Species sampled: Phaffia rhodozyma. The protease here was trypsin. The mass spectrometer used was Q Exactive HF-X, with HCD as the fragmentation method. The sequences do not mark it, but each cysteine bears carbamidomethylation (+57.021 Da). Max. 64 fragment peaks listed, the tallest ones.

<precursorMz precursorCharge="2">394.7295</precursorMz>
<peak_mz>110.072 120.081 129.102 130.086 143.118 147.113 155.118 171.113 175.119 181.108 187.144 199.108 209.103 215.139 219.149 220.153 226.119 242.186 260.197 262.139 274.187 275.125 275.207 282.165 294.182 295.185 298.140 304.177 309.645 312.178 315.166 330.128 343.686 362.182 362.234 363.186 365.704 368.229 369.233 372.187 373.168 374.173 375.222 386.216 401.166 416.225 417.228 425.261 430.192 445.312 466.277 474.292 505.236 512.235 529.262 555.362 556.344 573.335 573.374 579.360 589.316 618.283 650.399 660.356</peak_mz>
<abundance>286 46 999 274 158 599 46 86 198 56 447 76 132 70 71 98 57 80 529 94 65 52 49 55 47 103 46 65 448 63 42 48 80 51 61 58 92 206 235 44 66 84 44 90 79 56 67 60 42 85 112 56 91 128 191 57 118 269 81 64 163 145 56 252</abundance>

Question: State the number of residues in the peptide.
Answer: It contains 7 residues.

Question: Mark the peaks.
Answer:
147.11,y1
260.20,y2
375.22,y3
474.29,y4
589.32,y5
660.36,y6
315.17,b3
529.26,b5
129.10,y1-H2O
130.09,y1-NH3
242.19,y2-H2O
298.14,b3-NH3
199.11,b4-NH3^2
512.24,b5-NH3
386.22,parent-NH3^2
330.13,int. DVD
401.17,int. ADVD

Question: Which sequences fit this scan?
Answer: KADVDLK [99%]

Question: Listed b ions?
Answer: b3 and b5.

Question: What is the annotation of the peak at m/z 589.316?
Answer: The peak at m/z 589.316 belongs to y5, i.e. the last 5 residues (DVDLK), charge 1+.

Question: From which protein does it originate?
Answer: 40s ribosomal protein s18 (A0A0F7SU66), residues 108 to 114.